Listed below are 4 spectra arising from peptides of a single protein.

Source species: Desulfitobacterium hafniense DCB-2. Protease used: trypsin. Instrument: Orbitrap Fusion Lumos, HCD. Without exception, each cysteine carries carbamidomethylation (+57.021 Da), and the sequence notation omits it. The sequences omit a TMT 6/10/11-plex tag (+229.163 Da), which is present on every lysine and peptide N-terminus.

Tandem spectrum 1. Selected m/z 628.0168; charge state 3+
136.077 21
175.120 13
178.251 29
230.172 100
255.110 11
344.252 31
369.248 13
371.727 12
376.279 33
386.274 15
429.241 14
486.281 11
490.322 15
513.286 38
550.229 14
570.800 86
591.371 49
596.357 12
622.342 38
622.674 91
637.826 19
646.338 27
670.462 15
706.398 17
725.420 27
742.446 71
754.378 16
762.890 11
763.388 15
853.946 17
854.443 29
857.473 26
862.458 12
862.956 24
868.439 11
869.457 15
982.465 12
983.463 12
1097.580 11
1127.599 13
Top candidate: RLAGDDRYDTNK [near certain]
Matched peaks:
376.279: y1
490.322: y2
591.371: y3
706.398: y4
869.457: y5
513.286: y6++
570.800: y7++
386.274: b1
742.446: b5
371.727: b5++
857.473: b6
429.241: b6++
646.338: b9++
725.420: b5-NH3
637.826: b9-NH3++
622.342: parent-NH3+++
550.229: int DDRY
136.077: imm Y
230.172: cleaved tag

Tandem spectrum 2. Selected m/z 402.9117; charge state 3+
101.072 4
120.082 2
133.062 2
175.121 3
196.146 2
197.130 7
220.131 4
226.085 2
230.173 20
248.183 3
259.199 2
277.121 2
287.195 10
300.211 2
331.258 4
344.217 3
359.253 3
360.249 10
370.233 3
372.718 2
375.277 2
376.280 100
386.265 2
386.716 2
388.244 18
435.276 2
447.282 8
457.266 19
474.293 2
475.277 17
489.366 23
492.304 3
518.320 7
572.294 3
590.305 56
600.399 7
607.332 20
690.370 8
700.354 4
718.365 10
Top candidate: GTSDQIK [near certain]
Matched peaks:
376.280: y1
489.366: y2
287.195: b1
388.244: b2
475.277: b3
590.305: b4
718.365: b5
359.253: y1-NH3
600.399: y3-NH3
370.233: b2-H2O
457.266: b3-H2O
572.294: b4-H2O
700.354: b5-H2O
259.199: a1
360.249: a2
447.282: a3
690.370: a5
101.072: imm Q
230.173: cleaved tag

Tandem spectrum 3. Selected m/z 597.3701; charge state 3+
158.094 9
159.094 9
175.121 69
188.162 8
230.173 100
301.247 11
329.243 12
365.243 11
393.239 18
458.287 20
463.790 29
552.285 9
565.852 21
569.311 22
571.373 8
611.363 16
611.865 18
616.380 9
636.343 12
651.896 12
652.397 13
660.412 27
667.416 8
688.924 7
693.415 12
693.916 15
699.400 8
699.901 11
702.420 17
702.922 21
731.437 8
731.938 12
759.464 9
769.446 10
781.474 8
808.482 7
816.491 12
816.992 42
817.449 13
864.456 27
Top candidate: VEISKDTATLVR [near certain]
Matched peaks:
175.121: y1
660.412: y6
731.437: y11++
329.243: b1
458.287: b2
571.373: b3
565.852: b6++
616.380: b7++
651.896: b8++
702.420: b9++
158.094: y1-NH3
693.415: b9-H2O++
301.247: a1
230.173: cleaved tag
652.397: b8++ 13C
693.916: b9-H2O++ 13C
702.922: b9++ 13C
731.938: y11++ 13C

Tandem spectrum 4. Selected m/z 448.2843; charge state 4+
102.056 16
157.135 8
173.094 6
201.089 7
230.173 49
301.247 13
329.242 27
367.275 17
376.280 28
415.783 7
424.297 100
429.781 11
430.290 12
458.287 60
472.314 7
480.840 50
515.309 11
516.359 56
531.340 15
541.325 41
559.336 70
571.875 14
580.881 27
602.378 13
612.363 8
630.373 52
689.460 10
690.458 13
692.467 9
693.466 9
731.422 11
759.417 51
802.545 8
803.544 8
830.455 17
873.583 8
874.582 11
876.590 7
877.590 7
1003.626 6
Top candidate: VETAEAINKK [near certain]
Matched peaks:
376.280: y1
367.275: y2++
424.297: y3++
480.840: y4++
516.359: y5++
580.881: y6++
329.242: b1
458.287: b2
559.336: b3
630.373: b4
759.417: b5
830.455: b6
415.783: y3-NH3++
571.875: y6-H2O++
541.325: b3-H2O
612.363: b4-H2O
301.247: a1
430.290: a2
531.340: a3
602.378: a4
731.422: a5
173.094: int TA
201.089: int AE
472.314: int NK
102.056: imm E
230.173: cleaved tag

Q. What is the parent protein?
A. Putative cell wall binding repeat 2-containing protein (Dhaf_4483, B8FWI6).

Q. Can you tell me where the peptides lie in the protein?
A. VETAEAINKK (139-148), RLAGDDRYDTNK (213-224), VEISKDTATLVR (668-679), GTSDQIK (1039-1045).

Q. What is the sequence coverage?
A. 4%, that is 41 of 1135 residues.